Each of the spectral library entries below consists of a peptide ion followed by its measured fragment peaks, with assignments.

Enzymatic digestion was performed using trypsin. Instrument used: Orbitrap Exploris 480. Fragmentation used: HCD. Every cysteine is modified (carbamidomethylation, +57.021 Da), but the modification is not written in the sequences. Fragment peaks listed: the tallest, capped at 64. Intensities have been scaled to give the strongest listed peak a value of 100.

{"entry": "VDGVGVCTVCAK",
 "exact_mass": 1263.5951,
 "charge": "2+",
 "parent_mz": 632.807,
 "ms2": [[129.102,40.45,"y1-H2O"],[130.086,4.59,"y1-NH3"],[133.043,5.78,"C(cam) immonium"],[143.118,3.60],[147.113,10.63,"y1"],[157.097,10.02,"internal-GV"],[169.097,3.94],[187.108,9.60,"a2"],[200.139,3.47,"y2-H2O"],[208.554,2.56],[211.143,3.28],[214.118,4.62,"internal-GVG"],[215.103,29.05,"b2"],[218.149,4.27,"y2"],[226.118,4.03],[227.101,3.46],[243.474,2.85],[244.129,11.38,"a3"],[249.172,2.81],[254.113,3.46,"b3-H2O"],[272.124,68.75,"b3"],[272.142,4.60],[272.176,4.63],[285.192,2.87],[307.144,5.89],[313.187,3.07,"internal-GVGV"],[323.601,2.96],[325.187,19.31],[329.146,13.87,"internal-DGVG"],[343.145,3.70],[343.196,17.55],[350.788,2.88],[361.154,4.86,"y3-NH3"],[369.668,3.98,"y6^2"],[377.057,2.66],[378.181,37.01,"y3"],[382.137,4.11],[382.211,3.12],[400.168,3.12],[400.219,6.51,"a5"],[414.847,2.83],[428.214,9.70,"b5"],[477.250,9.33,"y4"],[495.149,2.84],[499.234,5.32],[517.242,3.64,"y10-NH3^2"],[578.297,14.42,"y5"],[586.802,3.66],[616.666,2.98],[666.674,4.92],[667.012,6.36],[738.326,48.90,"y6"],[837.397,16.87,"y7"],[861.963,2.76],[894.417,100.00,"y8"],[899.448,2.89],[993.487,5.67,"y9"],[999.506,6.48],[1042.060,3.02],[1050.504,13.15,"y10"],[1165.532,12.82,"y11"]]}
Confidence: confident, 99%